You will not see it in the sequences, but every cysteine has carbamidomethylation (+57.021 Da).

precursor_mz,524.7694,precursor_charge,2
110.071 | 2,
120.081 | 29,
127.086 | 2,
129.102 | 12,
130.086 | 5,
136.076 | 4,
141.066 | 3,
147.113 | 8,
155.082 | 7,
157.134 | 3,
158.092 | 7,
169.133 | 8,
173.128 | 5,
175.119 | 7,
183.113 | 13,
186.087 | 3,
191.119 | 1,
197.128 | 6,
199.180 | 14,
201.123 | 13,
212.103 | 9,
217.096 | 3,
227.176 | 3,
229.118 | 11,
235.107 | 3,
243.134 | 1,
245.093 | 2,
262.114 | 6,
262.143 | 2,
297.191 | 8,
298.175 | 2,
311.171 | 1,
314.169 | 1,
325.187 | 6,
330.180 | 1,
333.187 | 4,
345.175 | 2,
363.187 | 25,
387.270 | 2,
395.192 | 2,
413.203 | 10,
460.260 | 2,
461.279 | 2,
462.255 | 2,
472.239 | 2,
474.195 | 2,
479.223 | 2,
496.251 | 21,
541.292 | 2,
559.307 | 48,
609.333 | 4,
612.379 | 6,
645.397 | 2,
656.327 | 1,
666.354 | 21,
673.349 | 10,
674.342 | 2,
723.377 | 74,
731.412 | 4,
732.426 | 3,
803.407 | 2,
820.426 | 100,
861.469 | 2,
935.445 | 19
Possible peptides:
1) LDFNPVTDK (0.99)
Modifications: none
Formula: C47H73N11O16
Calculated monoisotopic mass: 1047.5237 Da
Precursor mass error: +0.5 ppm
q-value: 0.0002
Source protein: Aconitate hydratase, mitochondrial (408446, A0A7M7R2P2)
Precursor neutral mass: 1047.524 Da
Residues whose order the peaks leave open: T7-D8
Explained peaks: 120.081 is immonium F | 129.102 is y1-H2O | 130.086 is y1-NH3 | 147.113 is y1 | 169.133 is internal-PV-CO | 197.128 is internal-PV | 201.123 is a2 | 212.103 is internal-NP | 229.118 is b2 | 298.175 is internal-PVT | 311.171 is internal-NPV | 345.175 is y3-H2O | 363.187 is y3 | 413.203 is internal-PVTD | 462.255 is y4 | 474.195 is internal-DFNP | 541.292 is y5-H2O | 559.307 is y5 | 656.327 is y6-NH3 | 673.349 is y6 | 820.426 is y7 | 935.445 is y8
Another precursor seems to contribute: LLPGGIYGTR, 2+, precursor 523.80. Ions: 175.119 is y1 | 227.176 is b2 | 333.187 is y3 | 496.251 is y4 | 609.333 is y5 | 666.354 is y6 | 723.377 is y7

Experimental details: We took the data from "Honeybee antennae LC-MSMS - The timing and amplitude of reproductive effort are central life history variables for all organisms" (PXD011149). Species sampled: Apis mellifera. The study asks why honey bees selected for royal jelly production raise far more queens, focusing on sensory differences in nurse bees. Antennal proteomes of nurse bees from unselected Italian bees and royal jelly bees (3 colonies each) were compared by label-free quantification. The proteins had been digested by trypsin. Spectra from Q Exactive.